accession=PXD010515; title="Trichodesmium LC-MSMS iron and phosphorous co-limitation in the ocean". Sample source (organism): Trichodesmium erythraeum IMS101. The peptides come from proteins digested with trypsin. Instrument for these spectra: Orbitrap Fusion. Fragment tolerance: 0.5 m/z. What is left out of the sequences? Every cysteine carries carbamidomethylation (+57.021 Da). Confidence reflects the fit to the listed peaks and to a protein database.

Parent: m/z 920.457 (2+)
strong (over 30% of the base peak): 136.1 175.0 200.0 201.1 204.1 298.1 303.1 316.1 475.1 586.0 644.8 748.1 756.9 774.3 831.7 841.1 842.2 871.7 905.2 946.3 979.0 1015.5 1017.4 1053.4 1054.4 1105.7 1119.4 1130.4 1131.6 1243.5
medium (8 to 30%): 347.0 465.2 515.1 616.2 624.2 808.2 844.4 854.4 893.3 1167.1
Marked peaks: 204.1 y2+; 303.1 y3+; 515.1 y5+; 316.1 b3+; 624.2 y11-H2O++; 298.1 b3-H2O+
Suggested sequence: VTDASTM[+15.9949]EVVEM[+15.9949]VLVGK
Match probability: 90%
Other possibilities: none found
Molecular formula: C77H134N18O29S2; Monoisotopic mass: 1838.9006 Da; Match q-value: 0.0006; Species: Trichodesmium erythraeum; Order not shown by the fragments: V1-D3, A4-M12, V13-L14, G16-K17